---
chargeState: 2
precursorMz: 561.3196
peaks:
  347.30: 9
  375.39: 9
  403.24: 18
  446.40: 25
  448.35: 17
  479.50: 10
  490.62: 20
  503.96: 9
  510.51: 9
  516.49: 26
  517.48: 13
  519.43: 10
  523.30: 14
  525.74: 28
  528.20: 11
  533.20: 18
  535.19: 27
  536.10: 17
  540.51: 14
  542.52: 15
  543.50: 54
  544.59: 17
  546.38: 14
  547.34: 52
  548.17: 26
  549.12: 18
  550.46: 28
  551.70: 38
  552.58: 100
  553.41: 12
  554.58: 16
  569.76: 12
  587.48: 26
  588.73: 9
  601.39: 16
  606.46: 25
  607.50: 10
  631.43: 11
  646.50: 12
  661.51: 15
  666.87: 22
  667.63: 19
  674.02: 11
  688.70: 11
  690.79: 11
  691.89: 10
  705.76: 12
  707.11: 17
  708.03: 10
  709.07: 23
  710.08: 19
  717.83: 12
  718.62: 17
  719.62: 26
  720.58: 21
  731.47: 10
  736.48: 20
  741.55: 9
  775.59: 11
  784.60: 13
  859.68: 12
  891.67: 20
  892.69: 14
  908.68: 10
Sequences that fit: {"AAFIIASTATR": "almost certain"}
Modifications: none; Calculated mass: 1120.6241 Da; Error: +0.5 ppm; Stretches of unproven order: A1-I4, A9-R11
Labelled peaks: {"347.30": "y3", "375.39": "a4", "403.24": "b4", "448.35": "y4", "516.49": "b5", "552.58": "precursor-H2O^2", "587.48": "b6", "606.46": "y6", "607.50": "y6 M+1", "719.62": "y7", "775.59": "b8"}

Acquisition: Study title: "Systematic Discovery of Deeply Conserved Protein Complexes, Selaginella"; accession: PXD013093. The sample analysed here came from Selaginella moellendorffii. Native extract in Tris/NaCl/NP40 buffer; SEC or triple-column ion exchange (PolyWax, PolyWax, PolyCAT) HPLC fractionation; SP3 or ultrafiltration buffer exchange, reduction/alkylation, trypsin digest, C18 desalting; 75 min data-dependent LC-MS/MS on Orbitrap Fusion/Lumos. Experimental condition: run type: fraction series; material: green tissue; extract: native protein extract, size exclusion chromatography; fraction: SEC fraction 04. The proteins underwent trypsin digestion. Data acquired on Orbitrap Fusion Lumos. Fragment m/z values are accurate only to about 0.5.